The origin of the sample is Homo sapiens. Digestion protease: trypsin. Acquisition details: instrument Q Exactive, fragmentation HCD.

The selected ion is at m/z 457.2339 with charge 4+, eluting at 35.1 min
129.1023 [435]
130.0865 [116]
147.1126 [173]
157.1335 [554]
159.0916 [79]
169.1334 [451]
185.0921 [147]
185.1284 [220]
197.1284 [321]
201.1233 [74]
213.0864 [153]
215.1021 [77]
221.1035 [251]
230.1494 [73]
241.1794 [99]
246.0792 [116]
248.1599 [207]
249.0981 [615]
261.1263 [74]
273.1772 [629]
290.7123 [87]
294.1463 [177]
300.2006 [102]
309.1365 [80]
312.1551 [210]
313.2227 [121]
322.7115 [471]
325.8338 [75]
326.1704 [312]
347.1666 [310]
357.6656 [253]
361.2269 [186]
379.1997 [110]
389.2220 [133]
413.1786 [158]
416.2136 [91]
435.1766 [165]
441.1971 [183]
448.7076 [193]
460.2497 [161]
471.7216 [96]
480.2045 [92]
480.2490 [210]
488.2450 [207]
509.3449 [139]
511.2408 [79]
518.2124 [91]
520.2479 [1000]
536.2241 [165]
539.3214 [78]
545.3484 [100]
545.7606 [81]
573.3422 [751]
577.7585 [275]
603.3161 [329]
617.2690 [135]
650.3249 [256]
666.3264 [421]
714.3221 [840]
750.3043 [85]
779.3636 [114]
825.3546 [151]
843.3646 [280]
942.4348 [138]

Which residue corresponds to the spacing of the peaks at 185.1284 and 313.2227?
The gap is 128.0943, which matches lysine (K), residue mass 128.0950.

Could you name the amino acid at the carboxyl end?
The residue is lysine (K).

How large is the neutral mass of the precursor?
Multiplying (m/z − 1.00728) by 4 gives a neutral mass of 1824.906 Da.

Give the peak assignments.
y9^2 at 520.2479; y6 at 714.3221; b5 at 573.3422; a2 at 157.1335; internal PV-CO at 169.1334; y1-H2O at 129.1023; internal PV at 197.1284; internal PVE at 326.1704; y9^3 at 347.1666; y7 at 843.3646; y10^2 at 577.7585; y6-CH4SO at 650.3249; y6^2 at 357.6656; b2 at 185.1284; internal VDP at 312.1551; y9-CH4SO^2 at 488.2450; internal DPVE at 441.1971; y2 at 294.1463; y1 at 147.1126; y7-H2O^2 at 413.1786; internal DP at 213.0864; y7-H2O at 825.3546; internal DP-CO at 185.0921; b5-CH4SO at 509.3449; y8 at 942.4348; y5 at 617.2690; internal LKM[+15.9949] at 389.2220; b3 at 313.2227; y1-NH3 at 130.0865; y7-CH4SO at 779.3636; a5 at 545.3484; y8^2 at 471.7216; y4 at 480.2045; y4-CH4SO at 416.2136; y10-CH4SO^2 at 545.7606; y5^2 at 309.1365; y9-H2O^2 at 511.2408; internal VD at 215.1021; internal M[+15.9949]I at 261.1263; y2-CH4SO at 230.1494

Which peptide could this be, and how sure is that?
ALKM[+15.9949]IVDPVEPHGEM[+15.9949]K
Chance of being right: 99%